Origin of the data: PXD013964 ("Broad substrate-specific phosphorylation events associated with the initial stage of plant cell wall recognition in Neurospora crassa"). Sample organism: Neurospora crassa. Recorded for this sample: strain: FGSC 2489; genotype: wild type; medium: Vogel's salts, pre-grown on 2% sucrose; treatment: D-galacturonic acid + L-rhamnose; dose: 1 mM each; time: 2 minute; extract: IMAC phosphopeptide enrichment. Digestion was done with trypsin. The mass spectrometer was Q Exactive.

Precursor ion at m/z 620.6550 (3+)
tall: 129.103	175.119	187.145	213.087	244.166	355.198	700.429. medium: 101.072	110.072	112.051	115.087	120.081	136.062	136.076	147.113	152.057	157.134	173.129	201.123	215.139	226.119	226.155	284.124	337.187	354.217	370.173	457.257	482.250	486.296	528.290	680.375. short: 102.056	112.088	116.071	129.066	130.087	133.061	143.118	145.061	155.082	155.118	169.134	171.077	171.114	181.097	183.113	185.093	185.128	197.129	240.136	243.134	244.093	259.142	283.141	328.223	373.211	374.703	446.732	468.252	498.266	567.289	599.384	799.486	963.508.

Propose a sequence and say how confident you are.
* SGPQKS(ph)LPDAVTIIEPK (near certain)

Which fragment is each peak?
101.072 imm. Q | 102.056 imm. E | 129.103 y1-18 | 130.087 y1-17 | 145.061 b2 | 147.113 y1 | 226.155 y2-18 | 244.166 y2 | 283.141 internal GPQ | 284.124 internal PDA | 328.223 internal TII | 354.217 internal PQK | 355.198 y3-18 | 370.173 b4 | 373.211 y3 | 446.732 b9-98(2+) | 482.250 b10-98(2+) | 486.296 y4 | 498.266 b5 | 567.289 b6-98 | 599.384 y5 | 680.375 b7-98 | 700.429 y6 | 799.486 y7 | 963.508 b10-98